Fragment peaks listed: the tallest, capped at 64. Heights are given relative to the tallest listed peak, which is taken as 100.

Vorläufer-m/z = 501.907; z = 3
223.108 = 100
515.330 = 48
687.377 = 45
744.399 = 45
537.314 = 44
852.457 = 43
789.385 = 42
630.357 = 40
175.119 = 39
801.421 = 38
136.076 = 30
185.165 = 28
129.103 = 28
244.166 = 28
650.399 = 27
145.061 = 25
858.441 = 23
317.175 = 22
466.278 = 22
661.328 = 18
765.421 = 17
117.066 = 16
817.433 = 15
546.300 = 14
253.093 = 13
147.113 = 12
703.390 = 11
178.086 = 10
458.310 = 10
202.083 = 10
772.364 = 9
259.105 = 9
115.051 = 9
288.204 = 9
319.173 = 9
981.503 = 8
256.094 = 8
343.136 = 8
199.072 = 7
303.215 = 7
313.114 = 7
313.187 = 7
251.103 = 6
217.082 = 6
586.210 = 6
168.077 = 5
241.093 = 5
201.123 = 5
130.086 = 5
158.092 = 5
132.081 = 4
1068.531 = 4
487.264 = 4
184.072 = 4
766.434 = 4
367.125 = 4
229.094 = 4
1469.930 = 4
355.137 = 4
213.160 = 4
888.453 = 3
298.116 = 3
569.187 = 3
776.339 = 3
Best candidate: SYQGSESDLAYKR
Confidence in the match: near certain
Modified residues: none; Elemental formula: C64H98N18O24; Cleavages seen: 10 of 12; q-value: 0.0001; Order taken from the database: S1-Y2, Q3-G4
Interpreted peaks: 136.076 (imm Y); 158.092 (y1-NH3); 175.119 (y1); 223.108 (a2); 251.103 (b2); 303.215 (y2); 466.278 (y3); 537.314 (y4); 650.399 (y5); 765.421 (y6); 852.457 (y7); 981.503 (y8); 1068.531 (y9)
Likely interfering peptide: LVQDNLSGR, 2+, precursor 501.27. Ions: 213.160 (b2); 319.173 (y3); 546.300 (y5); 661.328 (y6); 789.385 (y7); 888.453 (y8)

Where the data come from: The sample was prepared from Schistosoma mansoni. Conditions of this sample: material: esophageal fragment; time: adult, 45 days after mouse infection. Enzyme used for proteolysis: trypsin.